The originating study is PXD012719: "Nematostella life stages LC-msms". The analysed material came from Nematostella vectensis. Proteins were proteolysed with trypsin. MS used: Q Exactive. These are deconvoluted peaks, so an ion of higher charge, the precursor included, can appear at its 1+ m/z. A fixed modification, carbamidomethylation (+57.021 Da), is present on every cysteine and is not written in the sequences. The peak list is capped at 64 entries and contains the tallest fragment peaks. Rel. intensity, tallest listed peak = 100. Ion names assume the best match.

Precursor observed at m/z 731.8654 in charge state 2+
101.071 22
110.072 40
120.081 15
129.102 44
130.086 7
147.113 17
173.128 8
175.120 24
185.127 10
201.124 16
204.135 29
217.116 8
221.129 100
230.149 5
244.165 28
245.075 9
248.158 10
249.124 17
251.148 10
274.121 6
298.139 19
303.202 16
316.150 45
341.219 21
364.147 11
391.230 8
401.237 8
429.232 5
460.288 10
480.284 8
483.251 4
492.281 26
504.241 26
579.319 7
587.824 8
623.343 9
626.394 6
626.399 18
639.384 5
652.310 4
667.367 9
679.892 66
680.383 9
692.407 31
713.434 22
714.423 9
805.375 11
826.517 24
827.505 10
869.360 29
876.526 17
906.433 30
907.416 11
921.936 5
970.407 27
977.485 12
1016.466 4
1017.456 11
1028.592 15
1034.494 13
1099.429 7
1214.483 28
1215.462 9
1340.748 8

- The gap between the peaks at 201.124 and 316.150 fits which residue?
  The interval measures 115.026 and matches aspartate (D), residue mass 115.027.

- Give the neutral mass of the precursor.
  The value is 1461.716 Da, the product of (m/z − 1.00728) and 2.

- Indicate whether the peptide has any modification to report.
  No, none to report.

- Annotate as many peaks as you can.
  101.071 imm Q
129.102 y1-H2O
130.086 y1-NH3
147.113 y1
173.128 a2
201.124 b2
204.135 y2
298.139 b3-H2O
303.202 y3
316.150 b3
401.237 a4
429.232 b4
906.433 y8
1017.456 y9-NH3
1034.494 y9

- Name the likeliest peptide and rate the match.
  LSDLQTCNDLVGK
Reliability: very high

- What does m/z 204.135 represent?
  That peak, m/z 204.135, is y2: the last 2 residues (GK), charge 1+.

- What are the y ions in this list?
  y1, y2, y3, y8 and y9.